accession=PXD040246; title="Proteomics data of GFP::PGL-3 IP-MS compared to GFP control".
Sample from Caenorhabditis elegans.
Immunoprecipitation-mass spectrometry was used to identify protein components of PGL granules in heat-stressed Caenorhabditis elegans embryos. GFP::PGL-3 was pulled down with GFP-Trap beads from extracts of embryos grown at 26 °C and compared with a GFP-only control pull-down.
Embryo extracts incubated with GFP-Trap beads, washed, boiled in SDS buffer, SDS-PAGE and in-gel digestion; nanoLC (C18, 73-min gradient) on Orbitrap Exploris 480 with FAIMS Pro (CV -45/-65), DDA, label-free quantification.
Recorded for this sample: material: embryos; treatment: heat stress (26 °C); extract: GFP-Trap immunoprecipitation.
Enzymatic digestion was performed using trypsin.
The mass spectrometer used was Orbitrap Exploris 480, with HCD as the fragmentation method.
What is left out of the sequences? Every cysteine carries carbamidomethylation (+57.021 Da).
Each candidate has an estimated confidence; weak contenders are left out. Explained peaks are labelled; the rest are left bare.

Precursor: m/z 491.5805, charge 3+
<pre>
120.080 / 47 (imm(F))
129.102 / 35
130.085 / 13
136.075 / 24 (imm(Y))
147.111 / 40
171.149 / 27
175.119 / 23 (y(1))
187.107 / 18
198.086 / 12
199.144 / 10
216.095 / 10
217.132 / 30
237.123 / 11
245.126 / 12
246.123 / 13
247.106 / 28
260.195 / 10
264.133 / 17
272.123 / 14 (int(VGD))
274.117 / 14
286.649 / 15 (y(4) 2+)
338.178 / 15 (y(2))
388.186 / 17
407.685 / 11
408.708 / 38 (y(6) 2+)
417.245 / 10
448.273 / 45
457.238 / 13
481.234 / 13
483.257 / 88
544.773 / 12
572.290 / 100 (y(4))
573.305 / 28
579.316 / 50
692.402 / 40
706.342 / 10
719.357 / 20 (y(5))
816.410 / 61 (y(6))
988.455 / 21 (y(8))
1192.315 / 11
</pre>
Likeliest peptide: ASQVVGDPFPHYR
Reliability: 0.99
Lower-ranked matches: none in contention
Modifications: none
Elemental formula: C67H97N19O19
Theoretical neutral mass: 1471.7208 Da
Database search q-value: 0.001
Protein: Regulator of G-protein signaling rgs-7 (rgs-7, Q8WQC0)
Location: 421-433
Measured neutral mass: 1471.720 Da
Residues the ladder does not order: A1-V5, G6-D7, P10-H11